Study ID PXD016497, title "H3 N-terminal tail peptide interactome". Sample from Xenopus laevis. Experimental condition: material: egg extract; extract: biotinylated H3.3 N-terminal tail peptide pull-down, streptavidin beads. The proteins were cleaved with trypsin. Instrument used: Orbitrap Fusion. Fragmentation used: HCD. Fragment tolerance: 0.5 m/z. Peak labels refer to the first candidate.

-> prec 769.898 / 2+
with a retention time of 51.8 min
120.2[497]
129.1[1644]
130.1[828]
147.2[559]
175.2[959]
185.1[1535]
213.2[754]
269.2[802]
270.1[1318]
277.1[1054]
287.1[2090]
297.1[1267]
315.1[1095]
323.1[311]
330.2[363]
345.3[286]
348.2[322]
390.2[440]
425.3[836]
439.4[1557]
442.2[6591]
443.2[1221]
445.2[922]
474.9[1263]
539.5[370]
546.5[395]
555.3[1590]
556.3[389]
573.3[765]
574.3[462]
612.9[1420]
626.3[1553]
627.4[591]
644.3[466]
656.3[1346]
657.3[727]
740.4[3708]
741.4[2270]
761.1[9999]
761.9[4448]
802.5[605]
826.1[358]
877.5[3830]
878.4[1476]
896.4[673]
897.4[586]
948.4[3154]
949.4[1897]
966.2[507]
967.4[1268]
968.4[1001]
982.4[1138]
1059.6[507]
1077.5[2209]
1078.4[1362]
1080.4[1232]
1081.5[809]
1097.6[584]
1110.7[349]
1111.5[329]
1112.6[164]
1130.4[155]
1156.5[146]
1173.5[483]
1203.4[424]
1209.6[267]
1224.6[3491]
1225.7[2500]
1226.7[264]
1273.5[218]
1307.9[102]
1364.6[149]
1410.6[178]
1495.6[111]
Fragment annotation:
mz,ion
175.2,y1
345.3,y3
442.2,y4
555.3,y5
626.3,y6
740.4,y7
877.5,y8
439.4,y8++
948.4,y9
474.9,y9++
1077.5,y10
539.5,y10++
1224.6,y11
612.9,y11++
315.1,b2
1097.6,b9
1364.6,b12
425.3,y4-NH3
1059.6,y10-H2O
297.1,b2-H2O
445.2,b3-NH3
573.3,b4-H2O
644.3,b5-H2O
896.4,b7-NH3
966.2,b8-H2O
967.4,b8-NH3
1080.4,b9-NH3
287.1,a2
761.1,p-H2O++
120.2,Imm-F
443.2,y4 isotope
556.3,y5 isotope
627.4,y6 isotope
741.4,y7 isotope
878.4,y8 isotope
949.4,y9 isotope
968.4,b8-NH3 isotope
1078.4,y10 isotope
1081.5,b9-NH3 isotope
1225.7,y11 isotope
Assignment: QWFEAHNALPLGR
Assignment confidence: near certain, 99%
Formula: C71H103N21O18; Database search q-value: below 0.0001; Neutral mass: 1537.781 Da; Stretches of unproven order: Q1-W2, L11-G12